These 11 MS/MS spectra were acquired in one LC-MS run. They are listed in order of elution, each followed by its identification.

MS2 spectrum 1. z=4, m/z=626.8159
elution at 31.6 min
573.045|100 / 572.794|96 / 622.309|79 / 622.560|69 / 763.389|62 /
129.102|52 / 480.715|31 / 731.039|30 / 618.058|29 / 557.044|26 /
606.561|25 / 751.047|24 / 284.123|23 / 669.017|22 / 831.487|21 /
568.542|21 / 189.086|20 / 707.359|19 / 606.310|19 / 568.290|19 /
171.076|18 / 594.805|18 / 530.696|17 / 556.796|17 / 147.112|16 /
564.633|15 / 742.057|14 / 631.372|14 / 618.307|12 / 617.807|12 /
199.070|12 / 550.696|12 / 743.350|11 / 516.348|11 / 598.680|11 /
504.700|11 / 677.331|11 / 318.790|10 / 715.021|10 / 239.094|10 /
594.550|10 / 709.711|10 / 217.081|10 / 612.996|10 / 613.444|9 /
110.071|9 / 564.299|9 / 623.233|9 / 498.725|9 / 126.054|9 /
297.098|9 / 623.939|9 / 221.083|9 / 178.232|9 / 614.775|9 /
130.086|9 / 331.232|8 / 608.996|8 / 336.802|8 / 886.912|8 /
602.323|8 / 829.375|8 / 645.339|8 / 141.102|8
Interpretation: ESPADAKDAARDM(+15.99)NGKSLDGKAIK, 90%
Modifications: oxidation on M13; Calculated mass: 2503.2337 Da; Intensity explained: 58%; Bond coverage: 12 of 23; Precursor neutral mass: 2503.234 Da
Ion assignments:
mz,ion
147.112,y1+
331.232,y3+
516.348,y5+
631.372,y6+
831.487,y8+
564.299,y16+++
645.339,y18+++
669.017,y19+++
707.359,y20+++
731.039,y21+++
763.389,y22+++
572.794,y22++++
594.550,y23++++
217.081,b2+
129.102,y1-H2O+
130.086,y1-NH3+
199.070,b2-H2O+
189.086,a2+
622.309,prec-H2O++++
622.560,prec-NH3++++
284.123,PAD internal
564.633,y16+++ isotope
573.045,y22++++ isotope
594.805,y23++++ isotope

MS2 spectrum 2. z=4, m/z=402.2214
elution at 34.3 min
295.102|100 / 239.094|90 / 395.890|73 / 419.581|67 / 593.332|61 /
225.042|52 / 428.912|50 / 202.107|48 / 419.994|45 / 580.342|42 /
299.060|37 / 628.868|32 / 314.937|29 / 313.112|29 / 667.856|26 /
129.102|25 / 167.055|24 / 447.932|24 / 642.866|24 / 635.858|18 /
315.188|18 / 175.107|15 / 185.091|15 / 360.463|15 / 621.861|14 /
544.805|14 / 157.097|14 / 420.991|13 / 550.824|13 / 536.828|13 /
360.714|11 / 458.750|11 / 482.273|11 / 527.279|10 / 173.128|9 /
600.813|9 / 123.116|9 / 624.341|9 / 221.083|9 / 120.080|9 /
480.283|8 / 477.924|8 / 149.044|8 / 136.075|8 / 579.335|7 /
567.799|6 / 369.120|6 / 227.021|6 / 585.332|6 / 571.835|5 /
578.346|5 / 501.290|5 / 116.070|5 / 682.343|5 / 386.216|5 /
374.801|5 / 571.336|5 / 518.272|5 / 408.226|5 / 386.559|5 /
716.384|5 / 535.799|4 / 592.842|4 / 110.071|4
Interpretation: PSIVGRPRHQGVM(+15.99)VG, 90%
Modifications: oxidation on M13; Calculated mass: 1604.8569 Da; Intensity explained: 21%; Bond coverage: 4 of 14; Precursor neutral mass: 1604.856 Da
Ion assignments:
mz,ion
175.107,y2+
185.091,b2+
593.332,b11++
395.890,b11+++
642.866,b12++
428.912,b12+++
716.384,b13++
477.924,b13+++
157.097,a2+
110.071,imm. H

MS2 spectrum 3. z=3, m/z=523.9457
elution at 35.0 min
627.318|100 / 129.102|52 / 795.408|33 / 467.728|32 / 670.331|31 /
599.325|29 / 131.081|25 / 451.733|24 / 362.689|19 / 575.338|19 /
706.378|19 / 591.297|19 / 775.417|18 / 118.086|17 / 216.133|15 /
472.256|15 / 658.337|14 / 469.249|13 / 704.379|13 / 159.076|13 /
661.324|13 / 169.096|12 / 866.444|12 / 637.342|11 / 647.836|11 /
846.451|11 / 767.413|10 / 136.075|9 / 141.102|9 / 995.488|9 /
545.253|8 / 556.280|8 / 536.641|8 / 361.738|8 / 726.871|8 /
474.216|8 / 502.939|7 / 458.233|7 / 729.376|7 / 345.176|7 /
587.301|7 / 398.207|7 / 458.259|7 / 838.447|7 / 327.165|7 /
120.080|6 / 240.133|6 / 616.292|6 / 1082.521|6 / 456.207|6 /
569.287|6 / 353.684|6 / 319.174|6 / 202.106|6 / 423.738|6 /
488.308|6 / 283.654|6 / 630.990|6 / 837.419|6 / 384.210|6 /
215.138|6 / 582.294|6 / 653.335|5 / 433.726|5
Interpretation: SAPRSGAPAAESKEIV, 99%
Modifications: none; Calculated mass: 1568.8158 Da; Intensity explained: 65%; Bond coverage: 10 of 15; Source protein: 14 kDa phosphohistidine phosphatase (PHPT1, Q9NRX4); Precursor neutral mass: 1568.815 Da
Ion assignments:
mz,ion
118.086,y1+
488.308,y4+
575.338,y5+
704.379,y6+
775.417,y7+
846.451,y8+
472.256,y9++
706.378,y14++
159.076,b2+
556.280,b6+
627.318,b7+
362.689,b8++
795.408,b9+
398.207,b9++
866.444,b10+
433.726,b10++
995.488,b11+
1082.521,b12+
670.331,b14++
726.871,b15++
353.684,b8-H2O++
661.324,b14-H2O++
131.081,a2+
599.325,a7+
767.413,a9+
838.447,a10+
141.102,AP-CO internal
169.096,AP internal
216.133,SK internal
240.133,APA internal
327.165,ESK-H2O internal
345.176,ESK internal
456.207,PAAES internal
458.259,SKEI internal
469.249,PRSGA internal
474.216,ESKE internal

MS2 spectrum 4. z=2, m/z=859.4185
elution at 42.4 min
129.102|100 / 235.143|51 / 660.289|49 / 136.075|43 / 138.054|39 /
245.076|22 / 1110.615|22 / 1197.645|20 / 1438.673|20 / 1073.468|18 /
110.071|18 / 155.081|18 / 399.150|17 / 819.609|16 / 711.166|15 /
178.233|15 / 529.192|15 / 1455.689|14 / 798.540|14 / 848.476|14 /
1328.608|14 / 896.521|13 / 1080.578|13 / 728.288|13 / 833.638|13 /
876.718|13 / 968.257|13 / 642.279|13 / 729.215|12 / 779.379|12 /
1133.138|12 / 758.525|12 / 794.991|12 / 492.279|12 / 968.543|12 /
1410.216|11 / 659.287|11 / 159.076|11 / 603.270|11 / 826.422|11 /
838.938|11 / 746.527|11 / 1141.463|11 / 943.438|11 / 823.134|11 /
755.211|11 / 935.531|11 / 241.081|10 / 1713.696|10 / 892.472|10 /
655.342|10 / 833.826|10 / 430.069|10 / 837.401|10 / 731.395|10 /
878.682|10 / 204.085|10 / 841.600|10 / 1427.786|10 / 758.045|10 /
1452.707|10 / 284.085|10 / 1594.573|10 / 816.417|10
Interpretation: YVKTYKIDVSSNGED, 90%
Modifications: none; Calculated mass: 1716.8206 Da; Intensity explained: 22%; Bond coverage: 6 of 14; Source protein: Neuropilin-1 (NRP1, O14786); Precursor neutral mass: 1716.822 Da
Ion assignments:
mz,ion
1455.689,y13+
492.279,b4+
655.342,b5+
896.521,b7+
1110.615,b9+
1197.645,b10+
245.076,y2-H2O+
1438.673,y13-NH3+
235.143,a2+
136.075,imm. Y

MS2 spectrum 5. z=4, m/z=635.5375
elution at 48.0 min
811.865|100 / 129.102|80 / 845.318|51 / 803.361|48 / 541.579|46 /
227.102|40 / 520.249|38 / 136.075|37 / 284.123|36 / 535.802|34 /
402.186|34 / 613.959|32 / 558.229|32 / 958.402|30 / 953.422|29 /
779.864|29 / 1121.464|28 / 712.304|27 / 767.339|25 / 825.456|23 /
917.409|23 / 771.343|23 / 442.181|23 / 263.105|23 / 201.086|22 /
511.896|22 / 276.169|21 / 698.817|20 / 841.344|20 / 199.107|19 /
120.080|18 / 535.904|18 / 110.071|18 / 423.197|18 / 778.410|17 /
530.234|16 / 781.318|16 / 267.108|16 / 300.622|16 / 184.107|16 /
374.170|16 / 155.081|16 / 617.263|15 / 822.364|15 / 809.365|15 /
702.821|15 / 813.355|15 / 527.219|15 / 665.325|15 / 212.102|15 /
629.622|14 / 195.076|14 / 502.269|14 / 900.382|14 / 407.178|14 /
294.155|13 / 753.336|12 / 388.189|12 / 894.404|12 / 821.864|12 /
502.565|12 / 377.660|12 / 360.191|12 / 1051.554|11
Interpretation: NPGVHEPGEPEFKYIGNM(+15.99)HGNEA, 90%
Modifications: oxidation on M18; Calculated mass: 2538.1234 Da; Intensity explained: 49%; Bond coverage: 8 of 22; Source protein: Carboxypeptidase E (CPE, P16870); Precursor neutral mass: 2538.121 Da
Ion assignments:
mz,ion
527.219,y5+
845.318,y8+
958.402,y9+
1121.464,y10+
698.817,y12++
811.865,y14++
541.579,y14+++
953.422,y17++
212.102,b2+
917.409,b9+
201.086,y2-H2O+
781.318,y8-CH4SO+
894.404,y9-CH4SO+
779.864,y14-CH4SO++
195.076,b2-NH3+
617.263,b6-NH3+
771.343,b8-NH3+
900.382,b9-NH3+
184.107,a2+
284.123,EPG internal
294.155,GVH internal
374.170,PEF internal
423.197,GVHE internal
520.249,PGVHE internal
665.325,PEFKY internal
778.410,PEFKYI internal
110.071,imm. H
120.080,imm. F
136.075,imm. Y

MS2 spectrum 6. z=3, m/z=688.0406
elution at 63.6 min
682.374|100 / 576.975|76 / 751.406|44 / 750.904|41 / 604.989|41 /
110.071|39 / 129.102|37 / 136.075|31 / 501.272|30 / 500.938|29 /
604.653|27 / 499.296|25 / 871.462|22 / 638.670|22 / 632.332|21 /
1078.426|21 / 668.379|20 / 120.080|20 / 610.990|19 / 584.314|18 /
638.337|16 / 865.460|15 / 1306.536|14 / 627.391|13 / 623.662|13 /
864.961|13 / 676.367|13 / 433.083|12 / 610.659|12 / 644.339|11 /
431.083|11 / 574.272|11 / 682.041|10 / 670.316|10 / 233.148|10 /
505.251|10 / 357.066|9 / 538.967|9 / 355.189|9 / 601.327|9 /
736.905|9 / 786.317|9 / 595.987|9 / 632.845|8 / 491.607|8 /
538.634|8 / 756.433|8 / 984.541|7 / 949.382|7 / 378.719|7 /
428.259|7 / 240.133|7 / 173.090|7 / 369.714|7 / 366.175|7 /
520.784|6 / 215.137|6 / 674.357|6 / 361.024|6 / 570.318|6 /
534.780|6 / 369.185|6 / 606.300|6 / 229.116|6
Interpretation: PRDSPRYPVVPVHLDTTI, 99%
Modifications: none; Calculated mass: 2061.1007 Da; Intensity explained: 33%; Bond coverage: 9 of 17; Source protein: Eosinophil cationic protein (RNASE3, P12724); Precursor neutral mass: 2061.100 Da
Ion assignments:
mz,ion
233.148,y2+
369.185,b3+
355.189,b6++
534.780,b9++
584.314,b10++
632.845,b11++
682.374,b12++
750.904,b13++
864.961,b15++
215.137,y2-H2O+
366.175,HLD internal
110.071,imm. H
136.075,imm. Y
751.406,b13++ isotope
865.460,b15++ isotope

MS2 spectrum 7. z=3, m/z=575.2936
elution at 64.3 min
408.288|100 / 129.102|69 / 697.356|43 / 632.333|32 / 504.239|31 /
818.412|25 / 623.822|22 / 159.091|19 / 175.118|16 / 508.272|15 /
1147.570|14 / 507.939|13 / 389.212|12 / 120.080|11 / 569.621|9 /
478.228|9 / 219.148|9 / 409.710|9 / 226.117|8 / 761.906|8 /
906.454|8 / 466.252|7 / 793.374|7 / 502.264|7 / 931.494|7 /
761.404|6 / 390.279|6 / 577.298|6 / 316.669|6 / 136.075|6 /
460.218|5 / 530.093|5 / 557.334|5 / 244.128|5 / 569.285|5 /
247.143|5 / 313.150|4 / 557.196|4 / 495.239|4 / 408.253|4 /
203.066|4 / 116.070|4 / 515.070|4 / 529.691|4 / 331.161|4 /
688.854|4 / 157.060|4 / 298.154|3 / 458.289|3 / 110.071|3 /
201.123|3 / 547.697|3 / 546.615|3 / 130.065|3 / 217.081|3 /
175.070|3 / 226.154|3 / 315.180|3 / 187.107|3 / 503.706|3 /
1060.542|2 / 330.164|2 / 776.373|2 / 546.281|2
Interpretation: SDKFVSELWKDVDR, 99%
Modifications: none; Calculated mass: 1722.8577 Da; Intensity explained: 60%; Bond coverage: 12 of 13; Source protein: Myosin-9 (MYH9, P35579); Precursor neutral mass: 1722.859 Da
Ion assignments:
mz,ion
175.118,y1+
389.212,y3+
504.239,y4+
632.333,y5+
316.669,y5++
818.412,y6+
409.710,y6++
931.494,y7+
466.252,y7++
1060.542,y8+
1147.570,y9+
623.822,y10++
697.356,y11++
761.404,y12++
507.939,y12+++
546.281,y13+++
203.066,b2+
331.161,b3+
478.228,b4+
577.298,b5+
793.374,b7+
906.454,b8+
313.150,b3-H2O+
460.218,b4-H2O+
175.070,a2+
569.285,prec-H2O+++
569.621,prec-NH3+++
187.107,VS internal
217.081,SE internal
219.148,FV-CO internal
244.128,DK internal
247.143,FV internal
315.180,WK internal
330.164,SEL internal
120.080,imm. F
159.091,imm. W
508.272,y12+++ isotope
546.615,y13+++ isotope
761.906,y12++ isotope

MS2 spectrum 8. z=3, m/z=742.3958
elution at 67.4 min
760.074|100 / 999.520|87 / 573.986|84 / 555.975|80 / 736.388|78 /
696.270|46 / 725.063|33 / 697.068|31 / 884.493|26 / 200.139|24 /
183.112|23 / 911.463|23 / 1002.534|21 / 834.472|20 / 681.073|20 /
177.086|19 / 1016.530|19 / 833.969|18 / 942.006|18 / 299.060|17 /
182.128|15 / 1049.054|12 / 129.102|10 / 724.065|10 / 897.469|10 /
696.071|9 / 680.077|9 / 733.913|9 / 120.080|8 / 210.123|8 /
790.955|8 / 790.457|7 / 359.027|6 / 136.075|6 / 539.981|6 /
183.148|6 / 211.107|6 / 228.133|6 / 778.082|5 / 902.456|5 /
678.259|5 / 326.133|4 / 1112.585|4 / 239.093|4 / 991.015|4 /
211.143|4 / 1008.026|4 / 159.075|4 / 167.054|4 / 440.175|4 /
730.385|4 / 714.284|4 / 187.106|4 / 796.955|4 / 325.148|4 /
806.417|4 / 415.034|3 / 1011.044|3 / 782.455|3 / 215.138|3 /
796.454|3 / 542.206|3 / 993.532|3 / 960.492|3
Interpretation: QVDDTSIVVRWSRPQAPITG, 90%
Modifications: none; Calculated mass: 2224.1600 Da; Intensity explained: 40%; Bond coverage: 9 of 19; Source protein: Fibronectin (FN1, P02751); Precursor neutral mass: 2224.166 Da
Ion assignments:
mz,ion
177.086,y2+
1112.585,y10+
733.913,y13++
790.457,y14++
833.969,y15++
884.493,y16++
942.006,y17++
999.520,y18++
1049.054,y19++
228.133,b2+
159.075,y2-H2O+
991.015,y18-NH3++
210.123,b2-H2O+
211.107,b2-NH3+
325.148,b3-H2O+
326.133,b3-NH3+
440.175,b4-H2O+
542.206,b5-NH3+
911.463,b16-NH3++
1016.530,b18-NH3++
200.139,a2+
736.388,prec-H2O+++
790.955,y14++ isotope
834.472,y15++ isotope

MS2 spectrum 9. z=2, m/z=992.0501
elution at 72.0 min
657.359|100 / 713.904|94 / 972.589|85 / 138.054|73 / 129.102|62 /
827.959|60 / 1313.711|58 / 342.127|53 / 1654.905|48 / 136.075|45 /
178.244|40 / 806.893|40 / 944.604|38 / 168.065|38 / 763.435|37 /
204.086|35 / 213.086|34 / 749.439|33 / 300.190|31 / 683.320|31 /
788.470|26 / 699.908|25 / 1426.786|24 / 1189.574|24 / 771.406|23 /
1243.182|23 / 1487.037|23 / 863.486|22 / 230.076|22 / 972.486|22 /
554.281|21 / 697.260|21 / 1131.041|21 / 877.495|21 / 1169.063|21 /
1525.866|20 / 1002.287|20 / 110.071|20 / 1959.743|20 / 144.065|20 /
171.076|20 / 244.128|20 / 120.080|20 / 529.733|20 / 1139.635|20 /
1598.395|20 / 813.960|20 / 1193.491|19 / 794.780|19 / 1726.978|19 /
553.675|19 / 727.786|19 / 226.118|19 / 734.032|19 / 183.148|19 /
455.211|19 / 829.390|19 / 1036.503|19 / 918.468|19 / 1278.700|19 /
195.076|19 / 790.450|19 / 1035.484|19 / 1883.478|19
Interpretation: KIGARVYALPEDLVEVNP, 90%
Modifications: none; Calculated mass: 1982.0837 Da; Intensity explained: 40%; Bond coverage: 7 of 17; Source protein: Plastin-2 (LCP1, P13796); Precursor neutral mass: 1982.086 Da
Ion assignments:
mz,ion
788.470,b7+
972.589,b9+
1313.711,b12+
657.359,b12++
1426.786,b13+
713.904,b13++
1525.866,b14+
763.435,b14++
1654.905,b15+
827.959,b15++
877.495,b16++
213.086,y2-NH3+
342.127,PED internal
455.211,LPED internal
554.281,PEDLV internal
683.320,PEDLVE internal
136.075,imm. Y

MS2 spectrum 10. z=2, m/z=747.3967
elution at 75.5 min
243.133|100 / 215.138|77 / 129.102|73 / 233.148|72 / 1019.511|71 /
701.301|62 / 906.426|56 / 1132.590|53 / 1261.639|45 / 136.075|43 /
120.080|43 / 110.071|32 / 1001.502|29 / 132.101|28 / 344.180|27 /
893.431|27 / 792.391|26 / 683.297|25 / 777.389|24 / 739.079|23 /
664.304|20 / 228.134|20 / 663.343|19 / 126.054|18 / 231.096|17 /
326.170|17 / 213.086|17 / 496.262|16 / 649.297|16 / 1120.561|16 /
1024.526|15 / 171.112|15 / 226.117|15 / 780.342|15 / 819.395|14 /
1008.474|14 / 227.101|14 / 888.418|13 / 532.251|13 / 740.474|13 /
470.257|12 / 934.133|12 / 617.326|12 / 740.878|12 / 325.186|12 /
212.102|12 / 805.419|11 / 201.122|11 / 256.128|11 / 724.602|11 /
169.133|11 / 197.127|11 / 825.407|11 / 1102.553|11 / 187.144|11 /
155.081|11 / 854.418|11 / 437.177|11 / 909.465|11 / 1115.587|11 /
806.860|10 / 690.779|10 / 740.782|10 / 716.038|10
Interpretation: LEINPDHSIIETL, 99%
Modifications: none; Calculated mass: 1492.7773 Da; Intensity explained: 53%; Bond coverage: 8 of 12; Source protein: Heat shock protein HSP 90-alpha (HSP90AA1, P07900); Precursor neutral mass: 1492.779 Da
Ion assignments:
mz,ion
132.101,y1+
233.148,y2+
1024.526,y9+
243.133,b2+
470.257,b4+
819.395,b7+
906.426,b8+
1019.511,b9+
1132.590,b10+
1261.639,b11+
344.180,y3-H2O+
909.465,y8-H2O+
1120.561,y10-H2O+
617.326,y11-H2O++
888.418,b8-H2O+
1001.502,b9-H2O+
215.138,a2+
201.122,SI internal
212.102,NP internal
213.086,PD internal
228.134,IN internal
231.096,ET internal
325.186,INP internal
437.177,PDHS internal
663.343,PDHSII internal
110.071,imm. H

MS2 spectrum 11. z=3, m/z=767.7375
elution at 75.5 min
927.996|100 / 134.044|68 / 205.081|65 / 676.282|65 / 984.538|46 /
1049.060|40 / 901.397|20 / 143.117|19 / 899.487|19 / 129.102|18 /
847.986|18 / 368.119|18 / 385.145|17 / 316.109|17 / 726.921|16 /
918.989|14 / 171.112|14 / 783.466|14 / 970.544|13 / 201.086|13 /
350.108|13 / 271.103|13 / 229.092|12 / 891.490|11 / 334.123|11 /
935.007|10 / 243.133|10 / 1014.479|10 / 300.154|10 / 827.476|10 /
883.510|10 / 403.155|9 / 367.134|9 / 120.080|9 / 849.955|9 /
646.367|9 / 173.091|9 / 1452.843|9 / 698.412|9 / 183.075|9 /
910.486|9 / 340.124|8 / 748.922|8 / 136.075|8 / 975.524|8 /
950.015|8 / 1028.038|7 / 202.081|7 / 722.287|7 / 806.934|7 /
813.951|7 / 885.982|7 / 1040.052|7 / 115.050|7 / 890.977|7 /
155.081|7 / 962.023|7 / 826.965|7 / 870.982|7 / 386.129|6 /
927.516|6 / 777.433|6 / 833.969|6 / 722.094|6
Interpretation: GGNSSPSAKDIKKILDSVGIEAD, 99%
Modifications: none; Calculated mass: 2300.1860 Da; Intensity explained: 62%; Bond coverage: 12 of 22; Source protein: Large ribosomal subunit protein P2 (RPLP2, P05387); Precursor neutral mass: 2300.191 Da
Ion assignments:
mz,ion
134.044,y1+
205.081,y2+
334.123,y3+
950.015,y18++
115.050,b2+
229.092,b3+
403.155,b5+
901.397,b10+
1014.479,b11+
748.922,b15++
849.955,b17++
899.487,b18++
927.996,b19++
984.538,b20++
1049.060,b21++
316.109,y3-H2O+
813.951,y15-NH3++
385.145,b5-H2O+
386.129,b5-NH3+
890.977,b18-NH3++
918.989,b19-H2O++
975.524,b20-H2O++
1040.052,b21-H2O++
143.117,GI-CO internal
171.112,GI internal
173.091,EA-CO internal
183.075,EA-H2O internal
201.086,EA internal
202.081,NS internal
243.133,IE internal
300.154,GIE internal

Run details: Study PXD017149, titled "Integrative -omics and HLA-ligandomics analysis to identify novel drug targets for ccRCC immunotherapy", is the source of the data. The sample was sourced from Homo sapiens. HLA class I (W6/32) and class II (Tü39, L243) peptide complexes immunoaffinity purified from tissue; peptides analysed by reversed-phase nanoLC-MS/MS on LTQ Orbitrap, five technical replicates per sample; Proteome Discoverer search, unspecific cleavage, 5% FDR. The sample: material: tumor tissue; clinical group: clear cell renal cell carcinoma; extract: HLA class II peptides (Tü39 and L243 immunoprecipitation). Prep note: protease digestion skipped. Note that the data were acquired on LTQ Orbitrap with HCD fragmentation.